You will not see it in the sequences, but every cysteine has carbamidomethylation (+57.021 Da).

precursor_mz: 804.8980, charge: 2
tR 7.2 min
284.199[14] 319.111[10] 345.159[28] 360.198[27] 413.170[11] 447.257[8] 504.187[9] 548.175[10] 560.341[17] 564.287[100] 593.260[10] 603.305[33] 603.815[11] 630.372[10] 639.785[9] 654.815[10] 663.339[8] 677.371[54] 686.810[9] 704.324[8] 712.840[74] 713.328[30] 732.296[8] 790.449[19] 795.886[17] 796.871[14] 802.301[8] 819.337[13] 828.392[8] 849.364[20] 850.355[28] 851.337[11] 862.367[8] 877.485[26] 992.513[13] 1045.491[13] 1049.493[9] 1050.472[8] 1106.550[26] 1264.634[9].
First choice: IACGTNDSLIGFGQR
Estimated confidence: near certain
PTMs: only the fixed ones
Elemental formula: C67H109N21O23S
Calculated monoisotopic mass: 1607.7726 Da
Bonds covered: 9 of 14
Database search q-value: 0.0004
Precursor neutral mass: 1607.781 Da
Order taken from the database: I1-A2, G4-T5, G11-F12, G13-R15
Matched peaks:
284.199[14](?) 319.111[10](?) 345.159[28](b3) 360.198[27](y3) 413.170[11](?) 447.257[8](?) 504.187[9](?) 548.175[10](?) 560.341[17](?) 564.287[100](y5) 593.260[10](?) 603.305[33](?) 603.815[11](?) 630.372[10](?) 639.785[9](?) 654.815[10](?) 663.339[8](?) 677.371[54](y6) 686.810[9](?) 704.324[8](y13-NH3++) 712.840[74](y13++) 713.328[30](?) 732.296[8](b7) 790.449[19](y7) 795.886[17](prec-H2O++) 796.871[14](?) 802.301[8](b8-NH3) 819.337[13](b8) 828.392[8](?) 849.364[20](?) 850.355[28](?) 851.337[11](?) 862.367[8](?) 877.485[26](y8) 992.513[13](y9) 1045.491[13](b10) 1049.493[9](?) 1050.472[8](?) 1106.550[26](y10) 1264.634[9](y12).

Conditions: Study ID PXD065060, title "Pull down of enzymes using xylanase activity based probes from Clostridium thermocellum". Sample species: Acetivibrio thermocellus DSM 2360. Sample details: strain: DSM 2360; material: secretome; medium: MTC medium with cellobiose. Cleavage enzyme: trypsin. Instrument for these spectra: timsTOF HT.